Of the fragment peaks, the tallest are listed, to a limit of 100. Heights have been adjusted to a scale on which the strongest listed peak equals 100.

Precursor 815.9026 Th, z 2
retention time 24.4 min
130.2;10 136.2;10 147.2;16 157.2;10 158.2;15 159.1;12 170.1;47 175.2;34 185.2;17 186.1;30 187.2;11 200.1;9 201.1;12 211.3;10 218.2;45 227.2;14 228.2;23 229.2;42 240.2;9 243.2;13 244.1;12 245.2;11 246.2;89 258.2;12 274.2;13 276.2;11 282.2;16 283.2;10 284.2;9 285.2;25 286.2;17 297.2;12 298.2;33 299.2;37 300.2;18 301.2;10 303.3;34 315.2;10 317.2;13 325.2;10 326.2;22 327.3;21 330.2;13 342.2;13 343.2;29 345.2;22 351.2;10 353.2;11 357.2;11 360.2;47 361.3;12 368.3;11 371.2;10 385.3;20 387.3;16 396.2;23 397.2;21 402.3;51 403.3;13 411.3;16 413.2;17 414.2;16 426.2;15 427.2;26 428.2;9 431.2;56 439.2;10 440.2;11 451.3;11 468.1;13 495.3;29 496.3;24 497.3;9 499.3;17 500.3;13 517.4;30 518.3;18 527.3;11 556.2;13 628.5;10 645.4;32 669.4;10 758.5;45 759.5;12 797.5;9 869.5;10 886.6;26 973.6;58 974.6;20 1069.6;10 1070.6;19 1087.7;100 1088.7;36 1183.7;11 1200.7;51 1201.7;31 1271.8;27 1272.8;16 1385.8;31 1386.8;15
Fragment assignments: 175.2 y1 | 303.3 y2 | 402.3 y3 | 517.4 y4 | 645.4 y5 | 758.5 y6 | 886.6 y7 | 973.6 y8 | 1087.7 y9 | 1200.7 y10 | 1271.8 y11 | 1385.8 y12 | 246.2 b2 | 360.2 b3 | 431.2 b4 | 157.2 y1-18 | 158.2 y1-17 | 285.2 y2-18 | 385.3 y3-17 | 499.3 y4-18 | 869.5 y7-17 | 1069.6 y9-18 | 1070.6 y9-17 | 1183.7 y10-17 | 228.2 b2-18 | 229.2 b2-17 | 342.2 b3-18 | 343.2 b3-17 | 413.2 b4-18 | 527.3 b5-17 | 218.2 a2 | 361.3 b3 M+1 | 759.5 y6 M+1 | 974.6 y8 M+1 | 1088.7 y9 M+1 | 1201.7 y10 M+1 | 1272.8 y11 M+1 | 1386.8 y12 M+1
Best hit: NMNALNSQLQDVQR
Certainty: confident, 99%
Other possibilities: -
Matched intensity: 55%
Bonds covered: 12 of 13
Taxon: Apis mellifera
Order taken from the database: N1-M2

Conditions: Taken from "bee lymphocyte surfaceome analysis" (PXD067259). Species of origin: Apis mellifera. Sample details: material: hemocytes; extract: cell-surface tryptic shaving peptides. Protein cleavage by trypsin. Fragmentation by HCD; spectra measured on Orbitrap Exploris 240. Fragment masses are of low resolution, good to about 0.5 m/z.